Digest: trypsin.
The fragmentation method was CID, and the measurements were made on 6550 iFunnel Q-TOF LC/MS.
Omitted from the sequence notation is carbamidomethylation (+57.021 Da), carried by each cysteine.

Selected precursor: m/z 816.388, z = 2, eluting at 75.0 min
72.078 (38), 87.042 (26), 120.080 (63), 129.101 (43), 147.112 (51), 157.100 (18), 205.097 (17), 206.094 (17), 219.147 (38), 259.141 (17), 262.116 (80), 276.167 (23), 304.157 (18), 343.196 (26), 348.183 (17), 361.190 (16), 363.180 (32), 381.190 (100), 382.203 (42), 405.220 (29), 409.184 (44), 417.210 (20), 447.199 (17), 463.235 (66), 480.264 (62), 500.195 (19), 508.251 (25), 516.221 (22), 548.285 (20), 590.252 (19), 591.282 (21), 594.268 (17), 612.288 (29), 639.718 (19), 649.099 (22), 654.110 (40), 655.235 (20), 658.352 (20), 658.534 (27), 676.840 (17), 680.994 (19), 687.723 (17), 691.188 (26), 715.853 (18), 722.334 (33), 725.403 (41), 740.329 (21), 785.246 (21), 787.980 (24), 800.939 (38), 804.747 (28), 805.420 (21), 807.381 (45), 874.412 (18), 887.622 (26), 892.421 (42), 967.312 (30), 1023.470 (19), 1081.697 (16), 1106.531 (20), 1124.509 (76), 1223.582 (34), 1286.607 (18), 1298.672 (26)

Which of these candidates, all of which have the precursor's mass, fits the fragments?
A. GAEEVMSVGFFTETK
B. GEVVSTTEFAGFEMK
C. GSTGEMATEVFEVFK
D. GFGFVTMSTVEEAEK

Selected: D, GFGFVTMSTVEEAEK. Number of matched b and y ions: 2 for A, 1 for B, 1 for C and 11 for D.

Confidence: secure
Ions assigned:
72.078	imm. V
120.080	imm. F
129.101	y1-H2O
147.112	y1
205.097	b2
262.116	b3
381.190	a4
409.184	b4
508.251	b5
591.282	b6-H2O
612.288	y11++
722.334	b7-H2O
740.329	b7
807.381	precursor-H2O++
874.412	y8-H2O
892.421	y8
1023.470	y9
1124.509	y10
1223.582	y11